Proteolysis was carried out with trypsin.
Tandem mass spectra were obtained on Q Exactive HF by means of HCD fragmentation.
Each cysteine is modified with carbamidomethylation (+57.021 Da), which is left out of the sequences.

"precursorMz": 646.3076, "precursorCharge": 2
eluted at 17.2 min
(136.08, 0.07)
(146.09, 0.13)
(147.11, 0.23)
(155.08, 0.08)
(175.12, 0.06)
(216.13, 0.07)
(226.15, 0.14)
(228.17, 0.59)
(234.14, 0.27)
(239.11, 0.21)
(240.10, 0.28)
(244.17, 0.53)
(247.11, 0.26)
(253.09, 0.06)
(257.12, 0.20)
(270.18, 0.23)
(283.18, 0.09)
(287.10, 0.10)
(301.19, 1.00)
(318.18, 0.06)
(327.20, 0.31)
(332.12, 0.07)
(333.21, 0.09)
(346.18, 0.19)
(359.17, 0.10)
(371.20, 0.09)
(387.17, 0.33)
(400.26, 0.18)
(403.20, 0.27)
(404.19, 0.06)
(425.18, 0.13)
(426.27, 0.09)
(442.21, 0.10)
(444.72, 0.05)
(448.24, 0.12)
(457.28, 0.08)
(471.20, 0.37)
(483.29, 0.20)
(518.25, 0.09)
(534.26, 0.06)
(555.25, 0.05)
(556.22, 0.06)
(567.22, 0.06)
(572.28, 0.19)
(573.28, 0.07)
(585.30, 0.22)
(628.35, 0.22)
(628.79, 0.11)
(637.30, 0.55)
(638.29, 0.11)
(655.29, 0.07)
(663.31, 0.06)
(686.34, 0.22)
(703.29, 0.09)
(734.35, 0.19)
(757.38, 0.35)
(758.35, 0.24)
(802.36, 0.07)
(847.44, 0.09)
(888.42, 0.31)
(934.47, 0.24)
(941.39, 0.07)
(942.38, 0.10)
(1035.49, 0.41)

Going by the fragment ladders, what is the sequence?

Precursor neutral mass is 1290.601 Da (m/z 646.3076, charge state 2+).

y ladder, starting at 19.018 for water plus a proton, read from the C-terminus:
y1 147.11: +128.09 = K
y2 234.14: +87.03 = S
y3 333.21: +99.07 = V
y4 448.24: +115.03 = D
y5 585.30: +137.06 = H
y6 686.34: +101.04 = T
y7 757.38: +71.04 = A
y8 888.42: +131.04 = M
y9 1035.49: +147.07 = F
From the last y ion to the intact peptide (MH+): 256.12 = a mass that would fit Q + Q

From the N-terminus, the b series, with one proton (1.007) as its origin:
b2 257.12: +256.11 = a mass that would fit Q + Q
b3 404.19: +147.07 = F

These steps get as far as <gap 256.11>FMATHDVSK, leaving the gaps open.

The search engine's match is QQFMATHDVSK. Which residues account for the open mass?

256.11: QQ, 256.117 by calculation
Its calculated mass is 1290.603 Da, and the precursor gives 1290.601.

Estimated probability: 99%
Peaks accounted for: 147.11 = y1, 234.14 = y2, 333.21 = y3, 448.24 = y4, 585.30 = y5, 686.34 = y6, 757.38 = y7, 888.42 = y8, 444.72 = y8^2+, 1035.49 = y9, 518.25 = y9^2+, 257.12 = b2, 404.19 = b3, 216.13 = y2-18, 573.28 = y10-18^2+, 239.11 = b2-18, 240.10 = b2-17, 387.17 = b3-17, 941.39 = b8-18, 942.38 = b8-17, 471.20 = b8-18^2+, 637.30 = parent-18^2+, 425.18 = internal ATHD